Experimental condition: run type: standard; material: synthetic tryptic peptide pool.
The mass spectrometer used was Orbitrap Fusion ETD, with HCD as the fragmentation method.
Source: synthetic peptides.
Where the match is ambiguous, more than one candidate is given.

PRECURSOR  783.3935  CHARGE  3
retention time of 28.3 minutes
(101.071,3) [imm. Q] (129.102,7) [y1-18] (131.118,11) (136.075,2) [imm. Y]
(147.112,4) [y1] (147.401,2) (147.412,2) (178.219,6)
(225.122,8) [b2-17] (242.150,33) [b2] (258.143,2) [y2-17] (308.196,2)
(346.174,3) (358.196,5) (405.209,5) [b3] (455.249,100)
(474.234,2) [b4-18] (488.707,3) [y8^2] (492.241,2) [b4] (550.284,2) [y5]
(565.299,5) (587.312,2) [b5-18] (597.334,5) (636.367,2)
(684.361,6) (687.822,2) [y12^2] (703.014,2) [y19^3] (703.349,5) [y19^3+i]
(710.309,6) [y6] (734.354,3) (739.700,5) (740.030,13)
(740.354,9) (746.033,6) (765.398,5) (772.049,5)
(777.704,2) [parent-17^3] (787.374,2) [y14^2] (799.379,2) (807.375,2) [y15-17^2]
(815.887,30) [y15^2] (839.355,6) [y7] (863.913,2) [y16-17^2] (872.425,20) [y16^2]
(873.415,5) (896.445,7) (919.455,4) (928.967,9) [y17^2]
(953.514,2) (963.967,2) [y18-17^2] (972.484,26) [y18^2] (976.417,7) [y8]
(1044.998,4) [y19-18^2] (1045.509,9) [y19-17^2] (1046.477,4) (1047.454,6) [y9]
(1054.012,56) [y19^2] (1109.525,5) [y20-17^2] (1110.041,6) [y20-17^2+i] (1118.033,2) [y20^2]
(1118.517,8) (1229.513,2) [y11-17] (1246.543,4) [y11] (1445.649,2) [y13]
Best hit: IQYSLLGQAKQAAHEC(+57.02)STSQK 0.99
Precursor mass error: -0.2 ppm
Intensity explained: 57%
Bonds covered: 16 of 20
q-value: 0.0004
Residues the ladder does not order: Q11-A12, S17-Q20